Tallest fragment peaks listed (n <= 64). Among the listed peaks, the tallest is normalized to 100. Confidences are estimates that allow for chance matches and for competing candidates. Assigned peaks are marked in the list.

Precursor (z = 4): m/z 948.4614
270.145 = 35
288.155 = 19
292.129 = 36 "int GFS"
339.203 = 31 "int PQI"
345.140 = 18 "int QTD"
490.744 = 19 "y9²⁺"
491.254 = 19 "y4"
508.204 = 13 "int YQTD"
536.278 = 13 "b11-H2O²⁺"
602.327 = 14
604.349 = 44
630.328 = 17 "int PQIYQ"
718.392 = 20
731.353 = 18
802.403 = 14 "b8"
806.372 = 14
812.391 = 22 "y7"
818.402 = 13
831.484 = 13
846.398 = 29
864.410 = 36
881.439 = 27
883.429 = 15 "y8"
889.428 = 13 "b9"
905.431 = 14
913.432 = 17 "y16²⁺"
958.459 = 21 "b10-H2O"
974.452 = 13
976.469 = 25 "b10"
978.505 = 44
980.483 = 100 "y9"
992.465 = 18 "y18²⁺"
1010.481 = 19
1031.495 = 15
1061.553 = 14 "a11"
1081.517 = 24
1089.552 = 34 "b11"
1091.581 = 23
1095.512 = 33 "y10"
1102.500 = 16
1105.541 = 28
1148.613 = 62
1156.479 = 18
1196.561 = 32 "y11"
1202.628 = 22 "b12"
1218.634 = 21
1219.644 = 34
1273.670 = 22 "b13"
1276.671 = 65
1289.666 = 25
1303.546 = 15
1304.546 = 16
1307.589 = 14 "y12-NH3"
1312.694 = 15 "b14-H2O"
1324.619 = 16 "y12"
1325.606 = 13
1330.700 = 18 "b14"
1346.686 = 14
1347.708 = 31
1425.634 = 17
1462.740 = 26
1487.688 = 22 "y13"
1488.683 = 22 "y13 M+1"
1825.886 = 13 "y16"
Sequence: GGMRPFGVSSILAGFSQDGTPQIYQTDPAGTYSAWK (90%)
Modified residues: none; Chemical formula: C170H252N44O53S; Monoisotopic mass: 3789.8097 Da; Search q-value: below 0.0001; Protein: Proteasome subunit alpha type (Esi_0003_0161, D7FW08); Precursor neutral mass: 3789.816 Da
Likely also present: SSIFDAGAGIM(ox)LNPNFVK (2+), giving b3 288.155, y5 604.349, y6 718.392, b9 806.372, y8 978.505, y10 1148.613, y11 1219.644, y12 1276.671, y13 1347.708, y14 1462.740

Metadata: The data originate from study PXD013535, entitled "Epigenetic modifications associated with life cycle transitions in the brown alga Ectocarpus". The material is from Ectocarpus siliculosus. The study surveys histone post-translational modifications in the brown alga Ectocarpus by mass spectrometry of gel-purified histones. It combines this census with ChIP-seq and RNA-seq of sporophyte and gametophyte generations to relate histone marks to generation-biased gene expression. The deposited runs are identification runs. Sample details: strain: Ec32; material: histones from isolated nuclei; extract: acid-extracted histones, SDS-PAGE gel band, protease digest. Digestion protease: trypsin. Acquired on Q Exactive HF-X with HCD.